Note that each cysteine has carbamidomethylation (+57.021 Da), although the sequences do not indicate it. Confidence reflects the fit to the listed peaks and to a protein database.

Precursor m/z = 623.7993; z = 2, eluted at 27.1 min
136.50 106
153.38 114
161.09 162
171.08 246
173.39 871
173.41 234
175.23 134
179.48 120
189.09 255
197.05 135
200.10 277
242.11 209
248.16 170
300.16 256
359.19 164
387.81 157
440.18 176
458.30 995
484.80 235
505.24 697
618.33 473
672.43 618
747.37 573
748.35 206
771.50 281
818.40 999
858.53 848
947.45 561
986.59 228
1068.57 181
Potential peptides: {"ADLEAELGSEGR": 0.90}
Matched intensity: 33%; Bond coverage: 5 of 11; Protein match: Phosphoglucosamine mutase (glmM, A0A0D8FWV7); Precursor neutral mass: 1245.584 Da
Ion assignments:
300.16 → b3
505.24 → y5
618.33 → y6
747.37 → y7
818.40 → y8
947.45 → y9

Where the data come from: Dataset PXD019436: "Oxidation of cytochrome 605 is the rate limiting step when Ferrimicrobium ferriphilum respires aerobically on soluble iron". The sample is from Ferrimicrobium acidiphilum DSM 19497. Experimental condition: run type: fraction series; strain: DSM 19497; material: cells; fraction: basic reverse phase fraction 01. The proteins were cleaved with trypsin. MS/MS on Orbitrap Fusion, fragmentation by HCD.